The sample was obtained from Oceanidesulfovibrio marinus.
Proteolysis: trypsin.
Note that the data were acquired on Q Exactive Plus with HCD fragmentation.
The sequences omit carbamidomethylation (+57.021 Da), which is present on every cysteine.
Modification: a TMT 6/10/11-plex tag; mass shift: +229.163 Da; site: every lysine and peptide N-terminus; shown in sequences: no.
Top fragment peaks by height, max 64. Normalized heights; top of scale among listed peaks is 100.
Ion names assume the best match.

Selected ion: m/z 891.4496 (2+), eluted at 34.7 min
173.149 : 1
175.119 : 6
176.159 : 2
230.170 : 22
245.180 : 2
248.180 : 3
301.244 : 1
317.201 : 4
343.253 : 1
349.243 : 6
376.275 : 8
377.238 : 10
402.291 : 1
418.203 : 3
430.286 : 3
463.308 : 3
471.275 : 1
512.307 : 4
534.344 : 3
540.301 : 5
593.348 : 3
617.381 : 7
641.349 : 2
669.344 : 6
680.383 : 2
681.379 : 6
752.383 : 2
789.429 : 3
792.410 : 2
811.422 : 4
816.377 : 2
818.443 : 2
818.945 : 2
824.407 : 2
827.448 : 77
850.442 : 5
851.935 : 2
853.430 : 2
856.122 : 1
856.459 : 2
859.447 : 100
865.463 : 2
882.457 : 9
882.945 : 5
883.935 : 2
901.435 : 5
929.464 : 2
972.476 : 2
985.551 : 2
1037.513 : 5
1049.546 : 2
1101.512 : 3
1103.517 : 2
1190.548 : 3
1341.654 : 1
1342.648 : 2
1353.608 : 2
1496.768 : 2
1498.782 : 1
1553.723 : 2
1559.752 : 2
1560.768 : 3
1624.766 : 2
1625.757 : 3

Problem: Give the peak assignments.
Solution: y1 +K = 376.275 | y2 +S = 463.308 | y3 +A = 534.344 | y4 +M[Oxidation] = 681.379 | y6 +GD = 853.430 | b1 +F = 377.238 | b2 +Y = 540.301 | b3 +E = 669.344 | b4 +M[Oxidation] = 816.377 | b5 +L = 929.464 | b7 +GD = 1101.512 | y4-CH4SO = 617.381 | y6-CH4SO = 789.429 | y8-CH4SO = 1049.546 | y10-CH4SO = 1341.654 | b4-CH4SO = 752.383 | b5-CH4SO = 865.463 | b7-CH4SO = 1037.513 | a1 = 349.243 | a2 = 512.307 | a3 = 641.349 | p-CH4SO^2 = 859.447 | cleaved tag = 230.170 | y10-CH4SO+i = 1342.648

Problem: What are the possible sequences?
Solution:
1. FYEM[Oxidation]LGDM[Oxidation]ASK, probability 99%

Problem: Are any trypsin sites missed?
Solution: Count: 0.

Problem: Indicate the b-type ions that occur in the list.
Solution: b1, b2, b3, b4, b5 and b7.